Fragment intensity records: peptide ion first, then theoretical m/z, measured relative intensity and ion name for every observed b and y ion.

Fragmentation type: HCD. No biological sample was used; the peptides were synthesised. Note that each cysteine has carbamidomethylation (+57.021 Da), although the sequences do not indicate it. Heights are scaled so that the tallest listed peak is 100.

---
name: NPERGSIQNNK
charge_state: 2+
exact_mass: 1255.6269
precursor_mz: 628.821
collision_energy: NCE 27
data:
  - [147.113, 17, "y1"]
  - [212.103, 6, "b2"]
  - [261.156, 24, "y2"]
  - [341.146, 8, "b3"]
  - [375.199, 27, "y3"]
  - [441.725, 22, "b8^2"]
  - [458.752, 8, "y8^2"]
  - [497.247, 10, "b4"]
  - [498.746, 18, "b9^2"]
  - [503.257, 11, "y4"]
  - [523.273, 8, "y9^2"]
  - [555.768, 11, "b10^2"]
  - [571.799, 36, "y10^2"]
  - [616.341, 6, "y5"]
  - [641.300, 9, "b6"]
  - [703.373, 2, "y6"]
  - [754.384, 31, "b7"]
  - [760.395, 8, "y7"]
  - [882.443, 100, "b8"]
  - [916.496, 5, "y8"]
  - [996.486, 46, "b9"]
  - [1045.538, 1, "y9"]
  - [1110.529, 21, "b10"]

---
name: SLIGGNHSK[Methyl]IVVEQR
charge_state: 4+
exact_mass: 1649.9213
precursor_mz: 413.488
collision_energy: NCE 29
data:
  - [175.119, 5, "y1"]
  - [201.123, 14, "b2"]
  - [266.148, 2, "y4^2"]
  - [303.178, 15, "y2"]
  - [370.552, 3, "y9^3"]
  - [432.220, 9, "y3"]
  - [446.581, 31, "y12^3"]
  - [484.276, 16, "y13^3"]
  - [486.795, 6, "y8^2"]
  - [531.289, 15, "y4"]
  - [555.325, 10, "y9^2"]
  - [612.346, 5, "y10^2"]
  - [630.357, 11, "y5"]
  - [640.857, 9, "y11^2"]
  - [669.368, 100, "y12^2"]
  - [743.441, 5, "y6"]
  - [885.552, 2, "y7"]
  - [972.584, 4, "y8"]

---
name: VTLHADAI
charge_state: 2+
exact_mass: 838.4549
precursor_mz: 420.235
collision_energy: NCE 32
data:
  - [132.102, 100, "y1"]
  - [201.123, 34, "b2"]
  - [203.139, 25, "y2"]
  - [319.169, 7, "b6^2"]
  - [451.266, 28, "b4"]
  - [522.303, 16, "b5"]
  - [526.262, 59, "y5"]
  - [637.330, 97, "b6"]
  - [639.346, 20, "y6"]
  - [708.367, 53, "b7"]
  - [740.394, 44, "y7"]

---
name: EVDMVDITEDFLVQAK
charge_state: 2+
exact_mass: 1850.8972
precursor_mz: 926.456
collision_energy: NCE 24
data:
  - [218.150, 12, "y2"]
  - [229.118, 4, "b2"]
  - [344.145, 24, "b3"]
  - [346.208, 29, "y3"]
  - [445.277, 16, "y4"]
  - [475.186, 33, "b4"]
  - [574.254, 22, "b5"]
  - [689.281, 18, "b6"]
  - [705.429, 5, "y6"]
  - [802.365, 18, "b7"]
  - [820.456, 12, "y7"]
  - [949.499, 21, "y8"]
  - [1050.547, 77, "y9"]
  - [1163.631, 28, "y10"]
  - [1278.658, 100, "y11"]
  - [1377.726, 34, "y12"]
  - [1407.635, 5, "b12"]
  - [1623.793, 7, "y14"]

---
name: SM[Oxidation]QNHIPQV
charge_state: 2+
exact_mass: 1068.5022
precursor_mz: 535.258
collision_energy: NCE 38
data:
  - [118.086, 13, "y1"]
  - [235.075, 22, "b2"]
  - [246.145, 16, "y2"]
  - [307.621, 13, "b5^2"]
  - [343.198, 56, "y3"]
  - [363.133, 27, "b3"]
  - [364.163, 6, "b6^2"]
  - [412.690, 3, "b7^2"]
  - [456.282, 3, "y4"]
  - [477.176, 11, "b4"]
  - [614.235, 100, "b5"]
  - [727.319, 52, "b6"]
  - [824.372, 5, "b7"]
  - [952.431, 3, "b8"]

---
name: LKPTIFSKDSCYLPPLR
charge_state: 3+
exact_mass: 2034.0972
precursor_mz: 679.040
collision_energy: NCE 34
data:
  - [175.119, 30, "y1"]
  - [241.658, 8, "y4^2"]
  - [242.186, 16, "b2"]
  - [288.203, 6, "y2"]
  - [385.256, 13, "y3"]
  - [482.309, 100, "y4"]
  - [595.393, 14, "y5"]
  - [624.824, 6, "y10^2"]
  - [668.340, 8, "y11^2"]
  - [741.874, 13, "y12^2"]
  - [758.456, 12, "y6"]
  - [798.416, 8, "y13^2"]
  - [848.940, 9, "y14^2"]
  - [897.466, 30, "y15^2"]
  - [918.487, 8, "y7"]
  - [1005.519, 19, "y8"]
  - [1120.546, 27, "y9"]
  - [1248.641, 10, "y10"]
  - [1335.673, 18, "y11"]
  - [1482.741, 16, "y12"]

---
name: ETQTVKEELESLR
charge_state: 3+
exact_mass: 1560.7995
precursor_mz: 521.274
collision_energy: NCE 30
data:
  - [175.119, 16, "y1"]
  - [188.121, 1, "y3^2"]
  - [231.098, 8, "b2"]
  - [288.203, 7, "y2"]
  - [309.184, 4, "y5^2"]
  - [375.235, 56, "y3"]
  - [502.275, 72, "y8^2"]
  - [504.278, 100, "y4"]
  - [551.809, 29, "y9^2"]
  - [602.333, 58, "y10^2"]
  - [617.362, 39, "y5"]
  - [666.362, 26, "y11^2"]
  - [716.886, 9, "y12^2"]
  - [746.404, 23, "y6"]
  - [816.410, 2, "b7"]
  - [875.447, 28, "y7"]
  - [945.452, 4, "b8"]
  - [1003.542, 11, "y8"]
  - [1102.610, 2, "y9"]

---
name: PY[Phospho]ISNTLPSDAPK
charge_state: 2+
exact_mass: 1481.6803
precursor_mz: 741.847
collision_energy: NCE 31
data:
  - [147.113, 11, "y1"]
  - [244.166, 65, "y2"]
  - [315.203, 26, "y3"]
  - [341.090, 88, "b2"]
  - [430.230, 5, "y4"]
  - [454.174, 51, "b3"]
  - [517.262, 6, "y5"]
  - [541.206, 20, "b4"]
  - [614.314, 100, "y6"]
  - [655.249, 11, "b5"]
  - [727.398, 19, "y7"]
  - [756.296, 13, "b6"]
  - [828.446, 15, "y8"]
  - [869.380, 17, "b7"]
  - [942.489, 17, "y9"]
  - [1029.521, 37, "y10"]
  - [1142.605, 34, "y11"]
  - [1168.492, 6, "b10"]
  - [1239.529, 4, "b11"]
  - [1385.635, 6, "y12"]

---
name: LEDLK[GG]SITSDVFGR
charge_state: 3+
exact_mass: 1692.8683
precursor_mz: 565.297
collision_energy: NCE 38
data:
  - [175.119, 19, "y1"]
  - [232.140, 16, "y2"]
  - [243.134, 36, "b2"]
  - [297.156, 2, "y5^2"]
  - [358.161, 35, "b3"]
  - [379.209, 44, "y3"]
  - [471.245, 22, "b4"]
  - [478.277, 65, "y4"]
  - [593.304, 46, "y5"]
  - [612.323, 3, "y10^2"]
  - [680.336, 72, "y6"]
  - [713.383, 5, "b5"]
  - [781.384, 100, "y7"]
  - [800.415, 7, "b6"]
  - [894.468, 23, "y8"]
  - [981.500, 59, "y9"]
  - [1223.638, 5, "y10"]

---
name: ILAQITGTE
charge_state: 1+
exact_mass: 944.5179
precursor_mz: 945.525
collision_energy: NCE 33
data:
  - [148.060, 4, "y1"]
  - [227.175, 60, "b2"]
  - [249.108, 9, "y2"]
  - [298.213, 30, "b3"]
  - [306.130, 6, "y3"]
  - [407.177, 16, "y4"]
  - [426.271, 100, "b4"]
  - [520.261, 12, "y5"]
  - [539.355, 18, "b5"]
  - [640.403, 4, "b6"]
  - [648.320, 4, "y6"]

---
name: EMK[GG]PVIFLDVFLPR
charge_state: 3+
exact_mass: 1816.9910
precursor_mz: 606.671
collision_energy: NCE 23
data:
  - [261.090, 4, "b2"]
  - [272.172, 21, "y2"]
  - [385.256, 30, "y3"]
  - [480.255, 16, "b7^2"]
  - [503.228, 8, "b3"]
  - [503.790, 12, "y8^2"]
  - [532.324, 100, "y4"]
  - [536.797, 12, "b8^2"]
  - [594.310, 17, "b9^2"]
  - [631.393, 24, "y5"]
  - [643.844, 18, "b10^2"]
  - [658.392, 7, "y11^2"]
  - [717.378, 5, "b11^2"]
  - [746.420, 89, "y6"]
  - [779.461, 7, "y12^2"]
  - [812.433, 26, "b6"]
  - [859.504, 26, "y7"]
  - [959.502, 28, "b7"]
  - [1006.572, 13, "y8"]
  - [1187.613, 6, "b9"]